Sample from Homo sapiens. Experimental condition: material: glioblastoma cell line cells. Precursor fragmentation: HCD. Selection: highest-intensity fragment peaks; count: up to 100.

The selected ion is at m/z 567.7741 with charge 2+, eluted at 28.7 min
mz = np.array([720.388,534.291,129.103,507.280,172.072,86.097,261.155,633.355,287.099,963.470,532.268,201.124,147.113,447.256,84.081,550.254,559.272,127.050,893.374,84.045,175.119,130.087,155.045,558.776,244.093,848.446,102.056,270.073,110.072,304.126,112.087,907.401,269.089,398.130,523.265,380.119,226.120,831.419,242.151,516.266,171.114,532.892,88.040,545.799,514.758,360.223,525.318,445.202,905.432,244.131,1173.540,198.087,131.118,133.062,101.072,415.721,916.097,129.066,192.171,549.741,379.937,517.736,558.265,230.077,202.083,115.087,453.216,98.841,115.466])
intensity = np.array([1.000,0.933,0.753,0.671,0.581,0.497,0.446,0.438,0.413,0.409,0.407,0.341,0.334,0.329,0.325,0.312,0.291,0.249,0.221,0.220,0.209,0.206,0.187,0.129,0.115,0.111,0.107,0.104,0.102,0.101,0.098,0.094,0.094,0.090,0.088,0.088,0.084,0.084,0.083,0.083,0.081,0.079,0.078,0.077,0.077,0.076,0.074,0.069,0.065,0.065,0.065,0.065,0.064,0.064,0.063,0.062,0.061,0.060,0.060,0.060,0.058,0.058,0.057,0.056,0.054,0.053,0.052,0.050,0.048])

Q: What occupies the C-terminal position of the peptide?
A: It is lysine (K).

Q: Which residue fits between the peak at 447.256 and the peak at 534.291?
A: The spacing of 87.035 matches serine (S), whose residue mass is 87.032.

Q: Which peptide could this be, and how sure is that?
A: GNDQSVSSVNK (confidence 99%)

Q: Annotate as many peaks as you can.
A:
imm. Q-17: 84.05
imm. K-17: 84.08
imm. D: 88.04
imm. Q: 101.07
y(1)-18: 129.10
y(1)-17: 130.09
y(1): 147.11
b(2)-17: 155.05
b(2): 172.07
int. ND-28: 202.08
int. ND: 230.08
int. DQ: 244.09
y(2)-17: 244.13
y(2): 261.16
b(3)-18: 269.09
b(3)-17: 270.07
b(3): 287.10
y(3): 360.22
b(4)-17: 398.13
y(8)-18^2: 415.72
y(4): 447.26
y(5): 534.29
precursor-18^2: 558.78
y(6): 633.36
y(7): 720.39
y(8)-17: 831.42
y(8): 848.45
y(9): 963.47

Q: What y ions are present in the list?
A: y1, y2, y3, y4, y5, y6, y7, y8 and y9.

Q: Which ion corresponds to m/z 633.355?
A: The ion y(6) gives the peak at m/z 633.355; it corresponds to the last 6 residues (VSSVNK), charge 1+.